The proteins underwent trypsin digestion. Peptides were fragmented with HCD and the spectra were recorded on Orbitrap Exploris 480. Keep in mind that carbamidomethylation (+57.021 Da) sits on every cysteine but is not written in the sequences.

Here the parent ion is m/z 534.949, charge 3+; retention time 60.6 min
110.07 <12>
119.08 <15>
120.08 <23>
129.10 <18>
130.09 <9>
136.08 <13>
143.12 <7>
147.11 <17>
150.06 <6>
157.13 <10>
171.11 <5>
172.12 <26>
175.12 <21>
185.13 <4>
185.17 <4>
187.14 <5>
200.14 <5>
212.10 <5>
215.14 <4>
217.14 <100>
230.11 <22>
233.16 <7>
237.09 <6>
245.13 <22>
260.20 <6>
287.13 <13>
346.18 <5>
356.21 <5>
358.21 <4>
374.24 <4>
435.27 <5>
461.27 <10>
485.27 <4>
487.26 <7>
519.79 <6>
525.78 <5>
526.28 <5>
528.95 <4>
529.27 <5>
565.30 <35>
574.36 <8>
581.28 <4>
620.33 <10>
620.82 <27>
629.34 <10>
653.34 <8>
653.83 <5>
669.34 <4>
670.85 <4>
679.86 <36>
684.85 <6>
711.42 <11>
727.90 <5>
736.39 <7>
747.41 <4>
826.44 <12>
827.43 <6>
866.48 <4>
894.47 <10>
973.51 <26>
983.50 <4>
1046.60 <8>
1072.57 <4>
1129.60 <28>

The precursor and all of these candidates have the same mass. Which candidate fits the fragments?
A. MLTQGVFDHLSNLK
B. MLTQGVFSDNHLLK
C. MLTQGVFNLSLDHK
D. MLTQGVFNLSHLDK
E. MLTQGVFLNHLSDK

Best fit: A
Compare the matched b and y ions: 18 for A, 14 for B, 12 for C, 12 for D and 12 for E.

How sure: 99%
Matched peaks: y1 147.11; y2 260.20; y3 374.24; y4 461.27; y5 574.36; y6 711.42; y6^2 356.21; y7 826.44; y8 973.51; y8^2 487.26; y9 1072.57; y10 1129.60; y10^2 565.30; y11^2 629.34; y12^2 679.86; y13^2 736.39; b2 245.13; b3 346.18; y1-18 129.10; y1-17 130.09; y11-18^2 620.33; y11-17^2 620.82; y12-18^2 670.85; a2 217.14; precursor-18^3 528.95; precursor-17^3 529.27; internal-LT-28 187.14; internal-TQ-18 212.10; internal-LT 215.14; internal-TQ 230.11; internal-TQG 287.13; imm H 110.07; imm F 120.08